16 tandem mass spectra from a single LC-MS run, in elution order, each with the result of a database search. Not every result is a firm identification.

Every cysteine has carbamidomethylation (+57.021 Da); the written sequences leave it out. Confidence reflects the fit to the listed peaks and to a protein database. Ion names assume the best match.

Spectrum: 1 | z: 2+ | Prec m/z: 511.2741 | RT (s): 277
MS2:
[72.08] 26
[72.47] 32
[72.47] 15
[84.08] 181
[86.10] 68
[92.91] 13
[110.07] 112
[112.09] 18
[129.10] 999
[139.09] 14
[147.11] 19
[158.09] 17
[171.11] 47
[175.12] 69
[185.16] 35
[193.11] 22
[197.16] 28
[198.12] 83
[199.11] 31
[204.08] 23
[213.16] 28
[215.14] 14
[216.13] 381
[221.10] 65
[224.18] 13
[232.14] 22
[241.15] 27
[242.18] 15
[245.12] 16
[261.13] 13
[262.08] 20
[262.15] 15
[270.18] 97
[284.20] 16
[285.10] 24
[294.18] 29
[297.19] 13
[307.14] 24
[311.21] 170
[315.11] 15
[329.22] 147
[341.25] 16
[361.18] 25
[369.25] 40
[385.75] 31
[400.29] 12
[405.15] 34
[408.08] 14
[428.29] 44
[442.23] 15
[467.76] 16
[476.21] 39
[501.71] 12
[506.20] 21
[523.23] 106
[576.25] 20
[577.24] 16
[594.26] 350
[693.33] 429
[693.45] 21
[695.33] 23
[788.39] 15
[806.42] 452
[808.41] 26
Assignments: y(1) +R (175.12); y(2) +S (262.15); y(4) +TC (523.23); y(5) +A (594.26); y(6) +V (693.33); y(7) +L (806.42); y(8)++ +K (467.76); b(2) +SK (216.13); b(3) +L (329.22); b(4) +V (428.29); y(1)-NH3 (158.09); y(2)-NH3 (245.12); y(3)-NH3 (405.15); y(4)-NH3 (506.20); y(5)-H2O (576.25); y(5)-NH3 (577.24); b(2)-H2O (198.12); b(2)-NH3 (199.11); b(3)-H2O (311.21); a(4) (400.29); internal VA (171.11); internal LV-CO (185.16); internal LV (213.16); internal KL (242.18); internal TC (262.08); internal LVA (284.20); internal KLV (341.25); Imm-V (72.08); Imm-K-NH3 (84.08); Imm-L/I (86.10); Imm-R-NH3 (112.09)
Match: SKLVATCSR
Estimated confidence: 0.99

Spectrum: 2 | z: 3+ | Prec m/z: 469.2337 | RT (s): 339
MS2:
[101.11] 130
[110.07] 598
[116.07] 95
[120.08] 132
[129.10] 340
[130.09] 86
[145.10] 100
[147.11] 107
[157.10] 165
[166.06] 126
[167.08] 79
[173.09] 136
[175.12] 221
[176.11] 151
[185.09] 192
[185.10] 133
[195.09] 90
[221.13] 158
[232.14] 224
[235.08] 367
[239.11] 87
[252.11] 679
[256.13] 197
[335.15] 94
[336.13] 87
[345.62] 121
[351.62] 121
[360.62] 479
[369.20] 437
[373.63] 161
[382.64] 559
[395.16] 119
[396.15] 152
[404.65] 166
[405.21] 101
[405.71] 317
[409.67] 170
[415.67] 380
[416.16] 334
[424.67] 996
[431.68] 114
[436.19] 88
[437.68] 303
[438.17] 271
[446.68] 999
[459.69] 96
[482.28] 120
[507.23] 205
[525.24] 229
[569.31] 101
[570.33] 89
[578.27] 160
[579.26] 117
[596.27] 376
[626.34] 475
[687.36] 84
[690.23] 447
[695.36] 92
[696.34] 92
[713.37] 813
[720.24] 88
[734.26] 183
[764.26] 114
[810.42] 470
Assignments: y(1) +R (175.12); y(2) +G (232.14); y(3) +H (369.20); y(3)++ (185.10); y(4) +L (482.28); y(5) +S (569.31); y(6) +G (626.34); y(7) +S (713.37); y(8) +P (810.42); y(8)++ (405.71); b(2) +NH (252.11); b(5) +TTA (525.24); b(6) +A (596.27); y(7)-H2O (695.36); y(7)-NH3 (696.34); b(2)-NH3 (235.08); b(3)-H2O (335.15); b(3)-NH3 (336.13); b(4)-H2O (436.19); b(5)-H2O (507.23); b(6)-H2O (578.27); internal TA-CO (145.10); internal PS-CO (157.10); internal PS-H2O (167.08); internal TA (173.09); internal PS (185.09); internal HG (195.09); internal HT (239.11); internal APS (256.13); Imm-H (110.07)
Match: NHTTAAPSGSLHGR
Estimated confidence: 0.99

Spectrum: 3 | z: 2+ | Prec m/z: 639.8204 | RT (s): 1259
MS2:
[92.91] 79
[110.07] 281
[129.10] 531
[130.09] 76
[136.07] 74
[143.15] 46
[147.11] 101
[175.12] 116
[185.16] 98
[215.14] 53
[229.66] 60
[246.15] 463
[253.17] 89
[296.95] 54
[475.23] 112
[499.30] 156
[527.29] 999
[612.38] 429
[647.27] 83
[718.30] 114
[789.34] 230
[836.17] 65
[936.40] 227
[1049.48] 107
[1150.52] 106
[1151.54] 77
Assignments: y(1) +R (175.12); y(2) +A (246.15); y(4) +ND (475.23); y(6) +GD (647.27); y(7) +A (718.30); y(8) +A (789.34); y(9) +F (936.40); y(10) +L (1049.48)
Match: KTLFAAGDNDAR
Estimated confidence: 0.99

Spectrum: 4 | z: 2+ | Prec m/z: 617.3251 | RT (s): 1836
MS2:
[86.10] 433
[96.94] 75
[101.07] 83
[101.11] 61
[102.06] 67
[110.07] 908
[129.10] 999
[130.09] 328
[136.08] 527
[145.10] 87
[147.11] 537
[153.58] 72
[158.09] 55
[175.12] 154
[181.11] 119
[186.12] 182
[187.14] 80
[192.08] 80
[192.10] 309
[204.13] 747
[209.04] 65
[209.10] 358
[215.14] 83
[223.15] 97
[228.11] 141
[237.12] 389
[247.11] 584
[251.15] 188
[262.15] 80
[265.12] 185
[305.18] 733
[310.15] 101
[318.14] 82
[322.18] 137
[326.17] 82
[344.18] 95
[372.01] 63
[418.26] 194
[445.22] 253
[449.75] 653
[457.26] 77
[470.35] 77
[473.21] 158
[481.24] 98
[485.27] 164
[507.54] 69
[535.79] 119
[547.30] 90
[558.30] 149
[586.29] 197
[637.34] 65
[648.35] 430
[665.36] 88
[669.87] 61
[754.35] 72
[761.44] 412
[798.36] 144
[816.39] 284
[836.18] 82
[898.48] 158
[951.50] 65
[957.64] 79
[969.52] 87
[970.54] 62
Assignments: y(1) +K (147.11); y(2) +G (204.13); y(3) +T (305.18); y(4) +I (418.26); y(5) +E (547.30); y(6) +T (648.35); y(7) +L (761.44); y(8) +H (898.48); y(8)++ (449.75); y(9)++ +A (485.27); y(10)++ +T (535.79); b(2) +YT (265.12); b(4) +AH (473.21); b(5) +L (586.29); b(7) +TE (816.39); y(1)-H2O (129.10); y(1)-NH3 (130.09); y(2)-H2O (186.12); b(2)-H2O (247.11); b(3)-H2O (318.14); b(7)-H2O (798.36); a(2) (237.12); a(4) (445.22); a(5) (558.30); internal AH-CO (181.11); internal LT-CO (187.14); internal AH (209.10); internal LT (215.14); internal HL-CO (223.15); internal HL (251.15); internal TAH (310.15); internal AHL (322.18); internal LTE-H2O (326.17); internal LTE (344.18); internal LTEI (457.26); internal HLTE (481.24); Imm-L/I (86.10); Imm-K (101.11); Imm-E (102.06); Imm-H (110.07); Imm-Y (136.08)
Match: YTAHLTEITGK
Estimated confidence: 0.99

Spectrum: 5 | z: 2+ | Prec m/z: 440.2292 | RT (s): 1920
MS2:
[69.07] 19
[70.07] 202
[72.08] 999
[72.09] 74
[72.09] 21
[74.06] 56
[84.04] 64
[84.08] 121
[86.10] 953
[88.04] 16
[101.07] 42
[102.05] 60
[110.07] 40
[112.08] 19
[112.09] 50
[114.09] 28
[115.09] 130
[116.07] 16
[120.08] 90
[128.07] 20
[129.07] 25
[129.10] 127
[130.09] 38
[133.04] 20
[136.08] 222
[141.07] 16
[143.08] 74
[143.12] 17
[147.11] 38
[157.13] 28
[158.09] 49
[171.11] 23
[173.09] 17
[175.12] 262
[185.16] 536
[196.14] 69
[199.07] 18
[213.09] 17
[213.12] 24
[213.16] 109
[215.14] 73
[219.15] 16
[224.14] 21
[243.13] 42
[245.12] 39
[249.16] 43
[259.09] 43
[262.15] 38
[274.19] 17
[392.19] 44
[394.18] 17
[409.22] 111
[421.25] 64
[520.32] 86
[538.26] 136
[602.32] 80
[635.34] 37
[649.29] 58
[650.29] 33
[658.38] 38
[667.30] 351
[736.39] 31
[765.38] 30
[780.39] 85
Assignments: y(1) +R (175.12); y(2) +S (262.15); y(3) +F (409.22); y(4) +E (538.26); y(5) +E (667.30); y(6) +L (780.39); b(2) +VL (213.16); y(1)-NH3 (158.09); y(2)-NH3 (245.12); y(3)-NH3 (392.19); y(5)-H2O (649.29); a(2) (185.16); internal LE-CO (215.14); internal LE (243.13); internal EE (259.09); Imm-V (72.08); Imm-E-H2O (84.04); Imm-L/I (86.10); Imm-E (102.05); Imm-R-NH3 (112.09); Imm-F (120.08)
Match: VLEEFSR
Estimated confidence: 0.99

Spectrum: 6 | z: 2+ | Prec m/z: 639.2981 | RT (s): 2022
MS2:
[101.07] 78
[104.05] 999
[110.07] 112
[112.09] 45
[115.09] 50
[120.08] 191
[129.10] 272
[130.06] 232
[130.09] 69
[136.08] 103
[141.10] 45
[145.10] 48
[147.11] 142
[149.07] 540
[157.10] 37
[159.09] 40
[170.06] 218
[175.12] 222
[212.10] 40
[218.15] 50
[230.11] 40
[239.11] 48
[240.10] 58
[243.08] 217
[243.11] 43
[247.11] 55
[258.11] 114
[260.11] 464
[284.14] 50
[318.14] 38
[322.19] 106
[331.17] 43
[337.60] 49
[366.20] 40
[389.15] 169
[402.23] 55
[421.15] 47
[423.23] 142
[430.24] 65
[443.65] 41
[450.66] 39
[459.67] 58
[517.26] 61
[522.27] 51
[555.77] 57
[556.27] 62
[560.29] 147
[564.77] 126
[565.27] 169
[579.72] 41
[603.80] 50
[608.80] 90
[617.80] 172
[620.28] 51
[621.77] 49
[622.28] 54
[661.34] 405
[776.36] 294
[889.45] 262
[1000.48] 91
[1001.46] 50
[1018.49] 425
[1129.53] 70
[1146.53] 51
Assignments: y(1) +R (175.12); y(2) +F (322.19); y(3) +T (423.23); y(4) +H (560.29); y(5) +T (661.34); y(5)++ (331.17); y(6) +D (776.36); y(7) +L (889.45); y(8) +E (1018.49); b(2) +MQ (260.11); b(3) +E (389.15); y(8)-H2O (1000.48); y(8)-NH3 (1001.46); y(9)-H2O++ (564.77); y(9)-NH3++ (565.27); b(2)-NH3 (243.08); internal QE-CO (230.11); internal TH (239.11); internal QE-H2O (240.10); internal QE (258.11); Imm-Q (101.07); Imm-M (104.05); Imm-H (110.07); Imm-R-NH3 (112.09); Imm-F (120.08)
Match: MQELDTHTFR
Estimated confidence: 0.99

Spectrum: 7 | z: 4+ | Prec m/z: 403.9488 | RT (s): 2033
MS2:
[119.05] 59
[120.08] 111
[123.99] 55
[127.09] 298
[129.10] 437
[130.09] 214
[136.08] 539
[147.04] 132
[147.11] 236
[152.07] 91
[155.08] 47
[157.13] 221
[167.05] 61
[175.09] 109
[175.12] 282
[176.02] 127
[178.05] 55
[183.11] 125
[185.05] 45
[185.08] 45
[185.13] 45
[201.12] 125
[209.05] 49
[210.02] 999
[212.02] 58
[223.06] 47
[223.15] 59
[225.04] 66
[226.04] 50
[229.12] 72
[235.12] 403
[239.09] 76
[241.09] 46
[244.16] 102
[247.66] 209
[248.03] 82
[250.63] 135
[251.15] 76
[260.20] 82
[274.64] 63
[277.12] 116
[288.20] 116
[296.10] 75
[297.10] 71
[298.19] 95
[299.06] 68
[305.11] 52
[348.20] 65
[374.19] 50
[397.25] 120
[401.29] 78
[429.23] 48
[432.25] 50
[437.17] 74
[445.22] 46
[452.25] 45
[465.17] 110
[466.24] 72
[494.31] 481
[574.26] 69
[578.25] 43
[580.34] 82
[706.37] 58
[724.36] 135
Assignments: y(1) +K (147.11); y(2) +I (260.20); y(3) +H (397.25); y(4) +P (494.31); y(4)++ (247.66); y(6) +DD (724.36); b(5) (445.22); y(1)-H2O (129.10); y(1)-NH3 (130.09); a(2) (175.09)
Match: AMKGGMEALDDPHIK
Estimated confidence: 0.90

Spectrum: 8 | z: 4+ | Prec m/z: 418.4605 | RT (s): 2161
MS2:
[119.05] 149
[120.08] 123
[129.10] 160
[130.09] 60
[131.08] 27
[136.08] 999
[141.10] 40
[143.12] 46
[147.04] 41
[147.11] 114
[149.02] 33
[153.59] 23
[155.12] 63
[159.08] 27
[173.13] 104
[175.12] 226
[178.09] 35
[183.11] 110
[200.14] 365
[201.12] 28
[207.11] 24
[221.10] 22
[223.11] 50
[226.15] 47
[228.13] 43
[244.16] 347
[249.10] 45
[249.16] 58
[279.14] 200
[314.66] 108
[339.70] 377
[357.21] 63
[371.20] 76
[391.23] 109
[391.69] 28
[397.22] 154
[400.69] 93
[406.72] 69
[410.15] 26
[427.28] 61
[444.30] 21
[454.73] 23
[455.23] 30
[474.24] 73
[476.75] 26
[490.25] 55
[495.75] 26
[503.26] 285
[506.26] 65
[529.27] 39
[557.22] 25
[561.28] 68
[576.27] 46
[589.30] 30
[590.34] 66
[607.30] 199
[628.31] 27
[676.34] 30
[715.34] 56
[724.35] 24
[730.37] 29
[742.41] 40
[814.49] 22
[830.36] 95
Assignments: y(1) +R (175.12); y(3) +IR (444.30); y(5)++ +AY (339.70); y(6)++ +D (397.22); y(7)++ +D (454.73); y(8)++ +A (490.25); y(10)++ +GD (576.27); y(12)+++ +IR (474.24); y(13)+++ +S (503.26); y(3)-NH3 (427.28); y(4)-NH3 (590.34); a(2) (223.11); Imm-Y (136.08)
Match: YSIRGDADDAYIRR
Estimated confidence: 0.99

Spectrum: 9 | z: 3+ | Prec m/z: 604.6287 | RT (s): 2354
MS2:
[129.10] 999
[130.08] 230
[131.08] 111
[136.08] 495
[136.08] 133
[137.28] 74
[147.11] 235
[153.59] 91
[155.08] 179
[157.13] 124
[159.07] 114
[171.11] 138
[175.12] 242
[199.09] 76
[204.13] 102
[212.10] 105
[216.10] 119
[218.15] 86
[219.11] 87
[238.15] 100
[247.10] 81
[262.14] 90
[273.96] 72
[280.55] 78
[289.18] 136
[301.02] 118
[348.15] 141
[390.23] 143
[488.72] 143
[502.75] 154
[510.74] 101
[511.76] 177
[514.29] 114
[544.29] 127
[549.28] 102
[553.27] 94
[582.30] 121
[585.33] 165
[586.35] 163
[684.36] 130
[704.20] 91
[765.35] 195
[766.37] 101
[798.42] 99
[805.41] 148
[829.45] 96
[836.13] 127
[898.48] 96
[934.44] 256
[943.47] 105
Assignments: y(1) +K (147.11); y(2) +D (262.14); y(3) +K (390.23); y(7) (805.41); y(8) +E (934.44); b(7) (765.35); y(1)-H2O (129.10); y(1)-NH3 (130.08)
Match: KSMAFEAIEAESQKDK
Estimated confidence: 0.90

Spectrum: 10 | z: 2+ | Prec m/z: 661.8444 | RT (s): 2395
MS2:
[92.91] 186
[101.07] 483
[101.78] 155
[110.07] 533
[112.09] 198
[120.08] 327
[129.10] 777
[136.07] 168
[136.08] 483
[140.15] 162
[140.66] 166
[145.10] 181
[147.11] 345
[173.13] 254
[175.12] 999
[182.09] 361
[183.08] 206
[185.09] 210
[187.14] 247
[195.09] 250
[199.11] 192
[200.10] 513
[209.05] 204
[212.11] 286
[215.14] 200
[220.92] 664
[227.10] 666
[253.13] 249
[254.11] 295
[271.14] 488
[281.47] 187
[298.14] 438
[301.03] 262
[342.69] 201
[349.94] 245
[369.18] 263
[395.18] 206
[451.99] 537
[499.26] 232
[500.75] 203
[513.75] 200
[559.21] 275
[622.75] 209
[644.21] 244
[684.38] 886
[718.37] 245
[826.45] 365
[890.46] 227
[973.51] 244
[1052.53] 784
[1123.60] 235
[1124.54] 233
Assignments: y(1) +R (175.12); y(6) (684.38); y(6)++ (342.69); y(8) +AA (826.45); y(10) +PE (1052.53); y(11) +A (1123.60); b(2) +QA (200.10); b(3) +A (271.14); y(4)-NH3 (499.26); b(2)-H2O (182.09); b(2)-NH3 (183.08); b(3)-H2O (253.13); b(3)-NH3 (254.11); a(1) (101.07); internal APE (298.14); internal AAPE (369.18); Imm-R-NH3 (112.09); Imm-F (120.08)
Match: QAAPEAAPAPPFR
Estimated confidence: 0.90

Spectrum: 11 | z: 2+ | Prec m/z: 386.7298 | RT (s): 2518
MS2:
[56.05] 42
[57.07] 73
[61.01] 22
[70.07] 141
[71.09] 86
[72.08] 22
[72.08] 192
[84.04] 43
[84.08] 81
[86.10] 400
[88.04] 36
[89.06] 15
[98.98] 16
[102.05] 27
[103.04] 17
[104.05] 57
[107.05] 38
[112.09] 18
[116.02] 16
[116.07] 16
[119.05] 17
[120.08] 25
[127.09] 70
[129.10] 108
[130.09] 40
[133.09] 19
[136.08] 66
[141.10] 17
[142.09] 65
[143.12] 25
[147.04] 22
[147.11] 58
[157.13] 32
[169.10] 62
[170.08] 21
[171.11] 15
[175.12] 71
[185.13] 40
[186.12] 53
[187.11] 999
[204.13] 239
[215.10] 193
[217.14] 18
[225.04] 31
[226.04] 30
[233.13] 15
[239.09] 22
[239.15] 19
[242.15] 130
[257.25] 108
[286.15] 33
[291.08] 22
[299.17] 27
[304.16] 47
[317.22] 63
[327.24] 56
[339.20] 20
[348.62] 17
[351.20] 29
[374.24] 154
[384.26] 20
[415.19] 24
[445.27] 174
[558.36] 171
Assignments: y(1) +K (147.11); y(2) +G (204.13); y(3) +L (317.22); y(4) +G (374.24); y(5) +A (445.27); y(6) +L (558.36); b(2) +DV (215.10); y(1)-H2O (129.10); y(1)-NH3 (130.09); y(2)-H2O (186.12); a(1) (88.04); a(2) (187.11); internal GL-CO (143.12); internal LA-CO (157.13); internal GL (171.11); internal LA (185.13); internal LAG (242.15); internal AGLG (299.17); Imm-V (72.08); Imm-K-NH3 (84.08); Imm-L/I (86.10)
Match: DVLAGLGK
Estimated confidence: 0.99

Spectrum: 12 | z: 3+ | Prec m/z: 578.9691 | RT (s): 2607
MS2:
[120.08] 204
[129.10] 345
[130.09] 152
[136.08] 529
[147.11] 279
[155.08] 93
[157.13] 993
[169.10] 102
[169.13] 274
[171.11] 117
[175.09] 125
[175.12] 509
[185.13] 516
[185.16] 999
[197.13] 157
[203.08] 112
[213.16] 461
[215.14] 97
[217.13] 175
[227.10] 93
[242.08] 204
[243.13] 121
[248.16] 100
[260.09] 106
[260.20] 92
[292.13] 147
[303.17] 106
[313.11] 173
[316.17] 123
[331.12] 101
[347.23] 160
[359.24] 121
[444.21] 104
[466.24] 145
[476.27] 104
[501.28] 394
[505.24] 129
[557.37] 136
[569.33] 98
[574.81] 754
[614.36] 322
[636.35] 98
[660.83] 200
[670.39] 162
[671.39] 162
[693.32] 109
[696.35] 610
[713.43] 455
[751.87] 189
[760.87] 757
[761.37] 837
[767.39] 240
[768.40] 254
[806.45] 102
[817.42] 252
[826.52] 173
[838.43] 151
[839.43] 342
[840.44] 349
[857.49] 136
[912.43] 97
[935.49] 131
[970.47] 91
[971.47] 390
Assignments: y(1) +K (147.11); y(2) +T (248.16); y(5) +PVI (557.37); y(1)-H2O (129.10); y(1)-NH3 (130.09); y(8)-H2O (840.44)
Match: IDIHQAQADDAPVITK
Estimated confidence: 0.60

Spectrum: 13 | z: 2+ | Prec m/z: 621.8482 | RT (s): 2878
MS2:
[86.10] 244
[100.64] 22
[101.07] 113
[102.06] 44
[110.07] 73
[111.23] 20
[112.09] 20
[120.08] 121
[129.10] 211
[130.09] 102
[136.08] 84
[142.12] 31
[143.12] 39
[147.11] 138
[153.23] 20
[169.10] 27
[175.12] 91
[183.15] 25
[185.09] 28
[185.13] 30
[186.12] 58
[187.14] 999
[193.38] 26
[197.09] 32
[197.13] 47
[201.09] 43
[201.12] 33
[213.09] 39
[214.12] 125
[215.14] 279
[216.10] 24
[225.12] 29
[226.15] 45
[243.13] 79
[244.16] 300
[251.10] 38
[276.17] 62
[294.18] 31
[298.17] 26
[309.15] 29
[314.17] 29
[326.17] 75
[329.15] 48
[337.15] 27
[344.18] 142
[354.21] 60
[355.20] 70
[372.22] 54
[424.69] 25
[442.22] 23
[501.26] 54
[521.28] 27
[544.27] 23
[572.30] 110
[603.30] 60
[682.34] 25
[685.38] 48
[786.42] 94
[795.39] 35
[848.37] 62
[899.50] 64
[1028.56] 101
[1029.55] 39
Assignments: y(1) +K (147.11); y(2) +P (244.16); y(3) +Q (372.22); y(4) +E (501.26); y(5) +A (572.30); y(6) +I (685.38); y(7) +T (786.42); y(8) +L (899.50); y(9) +E (1028.56); b(2) +TI (215.14); b(3) +E (344.18); y(1)-H2O (129.10); y(1)-NH3 (130.09); y(2)-H2O (226.15); y(3)-H2O (354.21); y(3)-NH3 (355.20); b(2)-H2O (197.13); b(3)-H2O (326.17); a(2) (187.14); internal IA (185.13); internal AE (201.09); internal IE-H2O (225.12); internal IE (243.13); internal IAE (314.17); internal AEQ (329.15); Imm-L/I (86.10); Imm-Q (101.07); Imm-E (102.06)
Match: TIELTIAEQPK
Estimated confidence: 0.99

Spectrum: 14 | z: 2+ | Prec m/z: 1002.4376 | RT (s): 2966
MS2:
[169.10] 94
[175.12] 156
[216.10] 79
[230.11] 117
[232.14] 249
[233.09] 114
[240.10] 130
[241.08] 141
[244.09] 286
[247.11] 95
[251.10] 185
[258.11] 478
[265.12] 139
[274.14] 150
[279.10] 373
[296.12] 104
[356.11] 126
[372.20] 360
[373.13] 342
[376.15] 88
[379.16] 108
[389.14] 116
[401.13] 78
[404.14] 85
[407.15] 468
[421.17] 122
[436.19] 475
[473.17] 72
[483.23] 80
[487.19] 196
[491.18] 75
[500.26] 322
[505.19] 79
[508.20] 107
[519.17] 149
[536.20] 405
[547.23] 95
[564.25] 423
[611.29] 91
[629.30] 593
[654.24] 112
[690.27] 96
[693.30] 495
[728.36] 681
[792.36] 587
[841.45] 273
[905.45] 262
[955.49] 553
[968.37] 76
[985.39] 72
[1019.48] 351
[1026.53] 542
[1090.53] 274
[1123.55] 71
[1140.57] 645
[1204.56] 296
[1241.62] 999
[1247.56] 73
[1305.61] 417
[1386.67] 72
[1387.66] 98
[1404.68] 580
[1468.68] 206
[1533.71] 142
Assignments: y(1) +R (175.12); y(2) +G (232.14); y(4) +GM[Oxidation] (436.19); y(5) +Q (564.25); y(6) +E (693.30); y(7) +V (792.36); y(8) +I (905.45); y(9) +N (1019.48); y(10) +A (1090.53); y(11) +N (1204.56); y(12) +T (1305.61); y(13) +Y (1468.68); b(2) +YD (279.10); b(3) +Q (407.15); b(4) +E (536.20); b(8) (985.39); y(4)-CH4SO (372.20); y(5)-CH4SO (500.26); y(5)-NH3 (547.23); y(6)-CH4SO (629.30); y(7)-CH4SO (728.36); y(8)-CH4SO (841.45); y(9)-CH4SO (955.49); y(10)-CH4SO (1026.53); y(11)-CH4SO (1140.57); y(12)-CH4SO (1241.62); y(13)-CH4SO (1404.68); y(14)-CH4SO (1533.71); b(3)-H2O (389.14); b(4)-NH3 (519.17); b(8)-NH3 (968.37); a(2) (251.10); a(3) (379.16); a(4) (508.20); internal DQE (373.13); internal QEY (421.17)
Match: YDQEYTNANIVEQGM[Oxidation]GR
Estimated confidence: 0.99

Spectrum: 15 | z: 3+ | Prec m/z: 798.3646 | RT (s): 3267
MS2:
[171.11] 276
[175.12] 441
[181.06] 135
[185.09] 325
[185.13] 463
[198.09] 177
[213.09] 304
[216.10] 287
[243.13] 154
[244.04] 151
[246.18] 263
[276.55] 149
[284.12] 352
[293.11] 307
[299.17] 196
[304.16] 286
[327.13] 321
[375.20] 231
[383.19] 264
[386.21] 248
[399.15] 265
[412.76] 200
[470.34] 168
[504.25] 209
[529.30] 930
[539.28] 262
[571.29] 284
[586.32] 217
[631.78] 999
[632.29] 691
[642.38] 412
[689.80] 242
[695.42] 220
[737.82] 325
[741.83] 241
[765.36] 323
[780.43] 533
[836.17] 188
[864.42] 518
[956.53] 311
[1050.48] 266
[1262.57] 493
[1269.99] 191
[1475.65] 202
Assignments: y(1) +R (175.12); y(4) +CVH (571.29); y(6) +GH (765.36); y(6)++ (383.19); y(7) +V (864.42); y(9) +AD (1050.48); y(11) +PD (1262.57); y(11)++ (631.78); y(13)++ +PD (737.82); b(2) +GL (171.11); b(3) +Q (299.17); b(4) +S (386.21); internal PDA (284.12); internal DPDA (399.15)
Match: GLQSQYELPDPDADVGHCVHR
Estimated confidence: 0.99

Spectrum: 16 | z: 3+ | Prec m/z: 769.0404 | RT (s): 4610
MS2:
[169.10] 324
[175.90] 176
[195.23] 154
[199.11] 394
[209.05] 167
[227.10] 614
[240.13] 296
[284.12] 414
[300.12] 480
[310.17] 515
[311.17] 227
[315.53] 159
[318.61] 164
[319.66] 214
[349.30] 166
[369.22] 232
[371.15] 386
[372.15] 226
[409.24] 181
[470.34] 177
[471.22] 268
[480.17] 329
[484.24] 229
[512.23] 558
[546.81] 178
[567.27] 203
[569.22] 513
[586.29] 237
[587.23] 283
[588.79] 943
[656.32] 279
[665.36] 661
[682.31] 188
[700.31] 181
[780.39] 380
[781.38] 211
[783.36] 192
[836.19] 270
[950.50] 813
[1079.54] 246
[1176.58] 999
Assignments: y(2) +YK (310.17); y(6) (665.36); y(7) +D (780.39); y(9) +GI (950.50); y(10) +E (1079.54); y(11) +P (1176.58); y(11)++ (588.79); b(6) (587.23); b(7) +L (700.31); b(6)-H2O (569.22); b(7)-H2O (682.31); b(8)-H2O (783.36); internal AP (169.10); internal PE-CO (199.11); internal PE (227.10); internal PEG (284.12); internal PSD (300.12); internal PSDA (371.15); internal DGQA (372.15); internal PSDAL (484.24); internal PEGID (512.23)
Match: ESPSDALTAVSAPEGIDGQAVYK
Estimated confidence: 0.90

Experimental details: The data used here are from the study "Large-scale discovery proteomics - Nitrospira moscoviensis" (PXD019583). The sample derives from Nitrospira moscoviensis. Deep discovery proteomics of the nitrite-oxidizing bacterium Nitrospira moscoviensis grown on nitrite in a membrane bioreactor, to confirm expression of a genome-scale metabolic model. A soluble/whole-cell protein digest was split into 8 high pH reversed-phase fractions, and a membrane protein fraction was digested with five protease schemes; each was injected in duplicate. Digestion was done with trypsin. Instrument | Q Exactive.